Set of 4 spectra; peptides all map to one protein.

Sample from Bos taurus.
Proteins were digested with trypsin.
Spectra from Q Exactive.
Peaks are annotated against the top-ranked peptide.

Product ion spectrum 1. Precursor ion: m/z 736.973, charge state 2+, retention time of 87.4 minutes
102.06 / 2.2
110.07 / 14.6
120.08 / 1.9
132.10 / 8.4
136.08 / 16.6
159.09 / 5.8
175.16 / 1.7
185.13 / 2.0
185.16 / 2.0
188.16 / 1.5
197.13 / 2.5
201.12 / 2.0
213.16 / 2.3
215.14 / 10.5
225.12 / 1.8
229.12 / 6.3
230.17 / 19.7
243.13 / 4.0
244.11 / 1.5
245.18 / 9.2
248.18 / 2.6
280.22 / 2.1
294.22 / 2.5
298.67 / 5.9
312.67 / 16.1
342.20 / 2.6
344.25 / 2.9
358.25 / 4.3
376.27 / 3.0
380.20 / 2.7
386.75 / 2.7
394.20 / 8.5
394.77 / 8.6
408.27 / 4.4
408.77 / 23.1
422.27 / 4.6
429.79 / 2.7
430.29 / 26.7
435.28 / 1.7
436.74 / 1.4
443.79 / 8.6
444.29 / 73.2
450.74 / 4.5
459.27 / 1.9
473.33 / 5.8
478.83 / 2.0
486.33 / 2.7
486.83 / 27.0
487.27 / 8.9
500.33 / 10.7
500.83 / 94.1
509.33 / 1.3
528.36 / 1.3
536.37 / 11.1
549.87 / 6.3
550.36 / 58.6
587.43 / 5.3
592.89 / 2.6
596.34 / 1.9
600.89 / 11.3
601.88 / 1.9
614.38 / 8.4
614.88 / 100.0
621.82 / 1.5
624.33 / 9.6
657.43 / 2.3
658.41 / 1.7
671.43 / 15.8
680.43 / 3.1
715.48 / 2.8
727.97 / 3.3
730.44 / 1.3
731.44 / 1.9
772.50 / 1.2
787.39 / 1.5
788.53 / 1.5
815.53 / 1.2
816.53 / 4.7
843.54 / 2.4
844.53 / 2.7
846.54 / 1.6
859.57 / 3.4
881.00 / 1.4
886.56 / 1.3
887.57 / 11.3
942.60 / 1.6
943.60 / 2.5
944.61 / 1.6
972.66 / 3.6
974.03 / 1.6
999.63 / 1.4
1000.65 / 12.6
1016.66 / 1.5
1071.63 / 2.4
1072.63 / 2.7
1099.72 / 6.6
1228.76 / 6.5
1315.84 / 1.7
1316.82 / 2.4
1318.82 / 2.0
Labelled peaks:
- 102.06: immonium E
- 132.10: y1
- 185.13: internal-AL
- 185.16: internal-LV-CO
- 201.12: internal-VE-CO
- 213.16: internal-LV
- 215.14: internal-EL-CO
- 225.12: internal-EL-H2O
- 229.12: internal-VE
- 230.17: tag ion
- 243.13: internal-EL
- 245.18: y2
- 342.20: internal-LVE
- 435.28: b4-H2O^2
- 444.29: b4^2
- 500.83: b5^2
- 550.36: b6^2
- 587.43: b1
- 614.88: b7^2
- 671.43: b8^2
- 715.48: b2
- 727.97: p-H2O^2
- 816.53: b3
- 859.57: a4
- 887.57: b4
- 972.66: a5
- 1000.65: b5
- 1099.72: b6
- 1228.76: b7
What it could be: {"(tmt)-K(tmt)QTALVELL": 0.99}

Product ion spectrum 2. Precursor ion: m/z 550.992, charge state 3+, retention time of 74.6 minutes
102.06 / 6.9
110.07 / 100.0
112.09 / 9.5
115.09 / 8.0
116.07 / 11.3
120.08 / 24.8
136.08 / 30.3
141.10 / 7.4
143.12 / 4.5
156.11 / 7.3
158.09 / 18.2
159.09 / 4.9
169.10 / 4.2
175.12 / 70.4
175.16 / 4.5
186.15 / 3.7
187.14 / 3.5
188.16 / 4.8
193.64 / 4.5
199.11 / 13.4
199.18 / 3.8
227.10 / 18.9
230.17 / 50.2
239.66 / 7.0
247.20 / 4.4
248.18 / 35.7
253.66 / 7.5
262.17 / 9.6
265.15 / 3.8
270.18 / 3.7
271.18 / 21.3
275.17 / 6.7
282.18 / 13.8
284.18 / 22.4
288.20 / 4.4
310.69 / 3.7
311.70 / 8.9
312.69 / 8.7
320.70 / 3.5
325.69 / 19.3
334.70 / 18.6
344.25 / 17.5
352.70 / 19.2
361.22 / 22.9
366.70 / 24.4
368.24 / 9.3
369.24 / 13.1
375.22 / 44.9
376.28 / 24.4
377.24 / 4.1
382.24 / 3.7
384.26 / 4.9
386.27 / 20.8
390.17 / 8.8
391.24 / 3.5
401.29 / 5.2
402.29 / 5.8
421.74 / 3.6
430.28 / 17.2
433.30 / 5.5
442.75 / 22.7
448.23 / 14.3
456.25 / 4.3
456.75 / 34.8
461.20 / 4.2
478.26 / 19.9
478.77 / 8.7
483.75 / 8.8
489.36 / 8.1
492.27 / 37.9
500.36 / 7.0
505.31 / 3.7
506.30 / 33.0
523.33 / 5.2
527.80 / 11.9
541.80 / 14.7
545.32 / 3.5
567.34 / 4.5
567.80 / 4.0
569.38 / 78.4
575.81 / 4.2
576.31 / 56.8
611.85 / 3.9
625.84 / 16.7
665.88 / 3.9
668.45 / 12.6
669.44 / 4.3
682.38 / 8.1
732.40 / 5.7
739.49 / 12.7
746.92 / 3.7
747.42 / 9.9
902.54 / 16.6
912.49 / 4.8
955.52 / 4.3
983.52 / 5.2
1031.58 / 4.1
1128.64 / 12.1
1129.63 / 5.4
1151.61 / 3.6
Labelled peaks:
- 102.06: immonium E
- 110.07: immonium H
- 112.09: immonium R-NH3
- 136.08: immonium Y
- 141.10: internal-VS(-h2o)-CO
- 158.09: y1-NH3
- 169.10: internal-VS(-h2o)
- 175.12: y1
- 193.64: b1^2
- 199.11: internal-PE-CO
- 227.10: internal-PE
- 230.17: tag ion
- 253.66: b2-NH3^2
- 262.17: b2^2
- 271.18: y2-NH3
- 282.18: internal-S(-h2o)VL
- 288.20: y2
- 310.69: b3^2
- 366.70: b4-NH3^2
- 375.22: b4^2
- 384.26: y3-NH3
- 386.27: b1
- 390.17: internal-PEY
- 401.29: y3
- 448.23: b5-NH3^2
- 456.75: b5^2
- 461.20: internal-PEYA
- 483.75: b6-NH3^2
- 492.27: b6^2
- 500.36: y4
- 506.30: b2-NH3
- 523.33: b2
- 541.80: b7^2
- 545.32: p-NH3^3
- 567.80: b8-NH3^2
- 569.38: y5
- 576.31: b8^2
- 625.84: b9^2
- 668.45: y6
- 682.38: b10^2
- 732.40: b4-NH3
- 902.54: y8
- 912.49: b5
- 955.52: a6
- 983.52: b6
- 1031.58: y9
- 1128.64: y10
- 1151.61: b8
What it could be: {"(tmt)-RHPEYAVS(-h2o)VLLR": 0.90}

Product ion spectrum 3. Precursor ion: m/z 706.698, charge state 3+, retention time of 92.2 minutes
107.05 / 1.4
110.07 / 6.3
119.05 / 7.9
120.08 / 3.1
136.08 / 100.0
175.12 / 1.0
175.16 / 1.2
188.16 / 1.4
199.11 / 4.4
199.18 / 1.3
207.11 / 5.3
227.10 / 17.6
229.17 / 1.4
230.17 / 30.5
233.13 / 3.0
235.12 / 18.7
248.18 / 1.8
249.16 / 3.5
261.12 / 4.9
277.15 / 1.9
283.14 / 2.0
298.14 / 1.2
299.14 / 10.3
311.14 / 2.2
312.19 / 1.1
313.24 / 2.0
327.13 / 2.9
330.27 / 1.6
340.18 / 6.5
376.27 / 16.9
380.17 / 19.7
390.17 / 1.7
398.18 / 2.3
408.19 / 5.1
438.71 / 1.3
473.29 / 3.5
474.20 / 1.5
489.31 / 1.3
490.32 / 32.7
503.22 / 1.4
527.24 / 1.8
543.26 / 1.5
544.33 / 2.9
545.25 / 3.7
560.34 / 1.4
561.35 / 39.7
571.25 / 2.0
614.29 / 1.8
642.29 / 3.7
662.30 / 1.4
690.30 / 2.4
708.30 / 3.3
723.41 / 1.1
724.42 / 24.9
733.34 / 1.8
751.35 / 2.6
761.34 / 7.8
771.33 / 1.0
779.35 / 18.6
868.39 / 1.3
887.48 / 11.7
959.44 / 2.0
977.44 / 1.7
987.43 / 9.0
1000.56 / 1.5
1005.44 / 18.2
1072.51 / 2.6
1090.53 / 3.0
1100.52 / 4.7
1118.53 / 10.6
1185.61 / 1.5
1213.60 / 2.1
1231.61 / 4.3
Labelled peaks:
- 110.07: immonium H
- 120.08: immonium F
- 136.08: immonium Y
- 199.11: internal-PE-CO
- 227.10: internal-PE
- 230.17: tag ion
- 233.13: internal-PY-CO
- 235.12: b2
- 249.16: internal-LY-CO
- 261.12: internal-PY
- 277.15: internal-LY
- 283.14: internal-YF-CO
- 298.14: internal-APE
- 299.14: internal-YY-CO
- 311.14: internal-YF
- 327.13: internal-YY
- 340.18: internal-PEL
- 376.27: y1
- 380.17: b3-H2O
- 390.17: b6^2
- 398.18: b3
- 408.19: internal-PYF
- 438.71: b7^2
- 473.29: y2-NH3
- 474.20: internal-YFY
- 490.32: y2
- 503.22: b8^2
- 527.24: b4-H2O
- 544.33: y3-NH3
- 545.25: b4
- 561.35: y3
- 571.25: internal-PYFY
- 642.29: internal-PYFYA
- 690.30: b5-H2O
- 724.42: y4
- 751.35: a6
- 761.34: b6-H2O
- 779.35: b6
- 887.48: y5
- 977.44: a8
- 987.43: b8-H2O
- 1000.56: y6
- 1005.44: b8
- 1090.53: a9
- 1100.52: b9-H2O
- 1118.53: b9
- 1213.60: b10-H2O
- 1231.61: b10
What it could be: {"HPYFYAPELLYYANK(tmt)": 0.99}

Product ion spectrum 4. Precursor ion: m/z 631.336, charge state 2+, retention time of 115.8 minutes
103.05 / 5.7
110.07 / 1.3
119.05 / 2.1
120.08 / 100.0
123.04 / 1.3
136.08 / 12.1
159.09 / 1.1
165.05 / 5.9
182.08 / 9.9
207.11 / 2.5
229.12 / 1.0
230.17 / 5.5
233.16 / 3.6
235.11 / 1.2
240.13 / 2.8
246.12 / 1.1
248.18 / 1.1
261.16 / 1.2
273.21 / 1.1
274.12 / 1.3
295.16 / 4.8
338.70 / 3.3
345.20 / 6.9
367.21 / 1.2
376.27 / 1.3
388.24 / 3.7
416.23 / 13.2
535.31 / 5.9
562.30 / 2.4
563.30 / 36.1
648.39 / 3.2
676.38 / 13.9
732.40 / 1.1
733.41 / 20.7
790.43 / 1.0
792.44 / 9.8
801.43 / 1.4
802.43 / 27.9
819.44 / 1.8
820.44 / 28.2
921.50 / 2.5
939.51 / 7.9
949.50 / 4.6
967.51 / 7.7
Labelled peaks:
- 120.08: immonium F
- 136.08: immonium Y
- 182.08: y1
- 207.11: internal-SF-CO
- 230.17: tag ion
- 233.16: internal-FL-CO
- 235.11: internal-SF
- 261.16: internal-FL
- 295.16: y2
- 345.20: b1
- 388.24: a2
- 416.23: b2
- 535.31: a3
- 563.30: b3
- 648.39: a4
- 676.38: b4
- 733.41: b5
- 792.44: a6
- 802.43: b6-H2O
- 820.44: b6
- 939.51: a7
- 949.50: b7-H2O
- 967.51: b7
What it could be: {"(tmt)-DAFLGSFLY": 0.99}

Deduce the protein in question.
Albumin (ALB, P02769).

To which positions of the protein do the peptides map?
HPYFYAPELLYYANK (169-183), DAFLGSFLY (347-355), RHPEYAVSVLLR (360-371), KQTALVELL (548-556).

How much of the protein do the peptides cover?
The peptides include 45 of the 607 residues of the protein (7%).